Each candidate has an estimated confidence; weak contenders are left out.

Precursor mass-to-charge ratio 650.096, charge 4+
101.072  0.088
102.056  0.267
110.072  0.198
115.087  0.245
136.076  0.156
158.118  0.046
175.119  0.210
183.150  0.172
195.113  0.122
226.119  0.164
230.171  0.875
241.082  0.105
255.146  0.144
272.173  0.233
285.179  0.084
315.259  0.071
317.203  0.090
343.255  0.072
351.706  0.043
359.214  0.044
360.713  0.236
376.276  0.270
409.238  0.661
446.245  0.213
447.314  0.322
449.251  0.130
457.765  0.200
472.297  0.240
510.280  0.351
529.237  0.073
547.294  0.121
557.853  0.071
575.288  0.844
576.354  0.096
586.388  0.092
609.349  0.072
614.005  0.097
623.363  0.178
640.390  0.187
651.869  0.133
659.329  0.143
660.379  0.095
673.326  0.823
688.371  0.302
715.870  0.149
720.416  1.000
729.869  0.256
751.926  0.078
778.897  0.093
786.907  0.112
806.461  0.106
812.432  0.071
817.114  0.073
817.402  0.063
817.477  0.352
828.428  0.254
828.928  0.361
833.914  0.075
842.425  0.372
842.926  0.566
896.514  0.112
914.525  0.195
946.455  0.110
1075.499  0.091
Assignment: (tmt)-SEEIEEENRIPQPPPITHPR (confidence 0.99)
PTMs: a TMT 6/10/11-plex tag on the N-terminus | Molecular formula: C110[13C]4H182N31[15N]O37 | Bonds covered: 15 of 19 | Protein: RILP-like protein 1 (Rilpl1, Q9JJC6) | Position in protein: 328-347 | Neutral mass: 2596.355 Da
Interpreted peaks: 101.072 is Imm-Q, 102.056 is Imm-E, 110.072 is Imm-H, 175.119 is y1, 195.113 is internal PP, 226.119 is internal PQ, 230.171 is whole tag, 255.146 is y2-NH3, 272.173 is y2, 317.203 is b1, 351.706 is y6-H2O^2+, 360.713 is y6^2+, 446.245 is b2, 449.251 is y8-NH3^2+, 457.765 is y8^2+, 510.280 is y4, 529.237 is internal EENR, 547.294 is a3, 575.288 is b3, 623.363 is y5, 660.379 is a4, 673.326 is b9^2+, 688.371 is b4, 720.416 is y6, 729.869 is b10^2+, 817.477 is y7, 833.914 is b12-NH3^2+, 842.425 is b12^2+, 842.926 is b12^2+ iso1, 896.514 is y8-H2O, 914.525 is y8, 946.455 is b6, 1075.499 is b7

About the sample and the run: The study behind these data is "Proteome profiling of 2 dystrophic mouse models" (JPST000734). The sample was sourced from Mus musculus. Experimental condition: strain: C57BL/6 background; material: tibialis anterior muscle; health: mixed: healthy and Duchenne muscular dystrophy models; time: 80 weeks of age; multiplexed genotypes: wild type, mdx, mdx52 (3 mice each); fraction: IEF fraction 67. Protein digestion was performed with trypsin. Spectra from Q Exactive, fragmentation method HCD.